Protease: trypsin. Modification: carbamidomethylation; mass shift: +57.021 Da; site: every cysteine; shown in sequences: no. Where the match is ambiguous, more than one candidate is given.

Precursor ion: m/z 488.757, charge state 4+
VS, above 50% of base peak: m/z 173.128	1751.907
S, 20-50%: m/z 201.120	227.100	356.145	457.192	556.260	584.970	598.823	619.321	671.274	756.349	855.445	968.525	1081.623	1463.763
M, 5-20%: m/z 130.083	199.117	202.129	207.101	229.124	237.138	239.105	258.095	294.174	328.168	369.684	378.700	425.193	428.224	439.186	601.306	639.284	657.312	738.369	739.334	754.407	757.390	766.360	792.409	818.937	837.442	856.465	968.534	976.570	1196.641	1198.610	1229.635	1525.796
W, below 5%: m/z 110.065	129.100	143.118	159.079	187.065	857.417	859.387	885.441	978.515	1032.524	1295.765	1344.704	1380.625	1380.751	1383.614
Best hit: SLPEETVDLIVHHTSFK [near certain, 99%]
PTMs: none | Elemental formula: C88H138N22O28 | Monoisotopic mass: 1951.0051 Da | Bond coverage: 10 of 16 | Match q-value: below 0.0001 | Stretches of unproven order: S1-L2, P3-E4, H13-K17
Assigned peaks:
  173.128 a2
  201.120 b2
  356.145 int. PEE
  369.684 y6-H2O++
  378.700 y6++
  428.224 y7++
  457.192 int. PEET
  556.260 b5
  598.823 y10++
  601.306 y5-H2O
  619.321 y5
  657.312 b6
  738.369 b7-H2O
  754.407 y13-H2O++
  837.442 y7-H2O
  855.445 y7
  968.534 y8
  1081.623 y9
  1196.641 b11
  1525.796 y13
  1751.907 y15